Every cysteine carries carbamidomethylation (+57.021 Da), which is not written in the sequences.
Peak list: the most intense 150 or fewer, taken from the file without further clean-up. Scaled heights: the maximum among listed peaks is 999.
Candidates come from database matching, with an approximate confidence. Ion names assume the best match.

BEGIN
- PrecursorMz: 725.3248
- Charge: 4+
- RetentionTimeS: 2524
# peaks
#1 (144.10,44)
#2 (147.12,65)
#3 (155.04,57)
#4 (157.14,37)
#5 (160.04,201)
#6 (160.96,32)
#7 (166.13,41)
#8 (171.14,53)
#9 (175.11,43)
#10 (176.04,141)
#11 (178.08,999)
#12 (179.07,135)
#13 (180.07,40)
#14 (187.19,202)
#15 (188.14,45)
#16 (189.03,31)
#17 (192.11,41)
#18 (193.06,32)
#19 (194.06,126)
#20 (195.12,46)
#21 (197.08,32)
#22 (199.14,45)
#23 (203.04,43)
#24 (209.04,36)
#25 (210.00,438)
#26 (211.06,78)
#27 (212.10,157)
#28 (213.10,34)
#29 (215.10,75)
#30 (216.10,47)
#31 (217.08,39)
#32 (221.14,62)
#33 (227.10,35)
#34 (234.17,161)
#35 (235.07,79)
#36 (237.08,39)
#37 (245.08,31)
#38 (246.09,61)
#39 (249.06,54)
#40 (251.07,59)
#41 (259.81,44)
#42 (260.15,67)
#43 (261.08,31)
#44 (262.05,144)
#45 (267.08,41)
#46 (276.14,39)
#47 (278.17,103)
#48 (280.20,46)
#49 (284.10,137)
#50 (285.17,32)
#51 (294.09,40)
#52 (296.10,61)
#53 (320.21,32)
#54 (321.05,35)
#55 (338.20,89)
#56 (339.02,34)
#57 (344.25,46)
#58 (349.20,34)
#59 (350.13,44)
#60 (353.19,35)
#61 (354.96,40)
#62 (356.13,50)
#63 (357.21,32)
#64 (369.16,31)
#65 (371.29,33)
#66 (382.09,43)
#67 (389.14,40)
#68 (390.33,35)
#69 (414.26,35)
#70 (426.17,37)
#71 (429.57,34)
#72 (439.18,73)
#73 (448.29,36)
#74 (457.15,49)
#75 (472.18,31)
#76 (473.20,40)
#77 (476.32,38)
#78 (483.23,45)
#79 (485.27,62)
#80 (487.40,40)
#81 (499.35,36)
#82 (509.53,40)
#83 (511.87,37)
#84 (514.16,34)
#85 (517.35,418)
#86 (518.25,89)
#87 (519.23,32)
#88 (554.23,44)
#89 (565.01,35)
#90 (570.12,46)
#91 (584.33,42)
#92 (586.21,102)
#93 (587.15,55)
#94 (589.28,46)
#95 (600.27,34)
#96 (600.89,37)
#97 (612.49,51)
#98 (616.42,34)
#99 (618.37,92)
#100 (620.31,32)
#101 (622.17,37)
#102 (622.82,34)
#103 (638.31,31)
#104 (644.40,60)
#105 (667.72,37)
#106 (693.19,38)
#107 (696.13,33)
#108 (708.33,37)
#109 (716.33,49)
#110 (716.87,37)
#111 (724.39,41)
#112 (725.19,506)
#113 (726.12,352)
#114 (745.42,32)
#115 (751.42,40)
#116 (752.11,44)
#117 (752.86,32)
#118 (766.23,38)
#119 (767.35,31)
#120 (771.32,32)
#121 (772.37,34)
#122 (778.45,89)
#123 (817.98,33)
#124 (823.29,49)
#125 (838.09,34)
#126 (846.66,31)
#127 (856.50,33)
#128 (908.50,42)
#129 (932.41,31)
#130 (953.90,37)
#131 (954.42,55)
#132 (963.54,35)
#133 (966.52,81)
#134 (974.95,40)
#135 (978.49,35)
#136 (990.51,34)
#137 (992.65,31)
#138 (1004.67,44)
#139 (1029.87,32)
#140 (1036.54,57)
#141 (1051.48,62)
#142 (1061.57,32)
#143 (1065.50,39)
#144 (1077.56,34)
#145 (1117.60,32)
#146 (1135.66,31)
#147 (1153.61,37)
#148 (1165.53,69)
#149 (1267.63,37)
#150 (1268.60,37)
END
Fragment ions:
mz,ion
147.12,y_1 +K
234.17,y_2 +S
517.35,y_5 +PGE
618.37,y_6 +T
778.45,y_7 +C
1065.50,y_10 +GTE
1267.63,y_12 +DS
215.10,b_2 +IT
187.19,a_2
518.25,y_5 13C
Candidate sequences:
  ITFAHEVGHNFGSPHDSGTECTPGESK 99%
Mods: only the fixed ones | Molecular formula: C123H180N36O44S | Calculated mass: 2897.2675 Da | Matched intensity: 13% | Cleavages seen: 8 of 26 | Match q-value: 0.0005

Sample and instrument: The enzyme used for digestion was trypsin. Fragmentation = HCD. Fragment masses are of low resolution, good to about 0.5 m/z.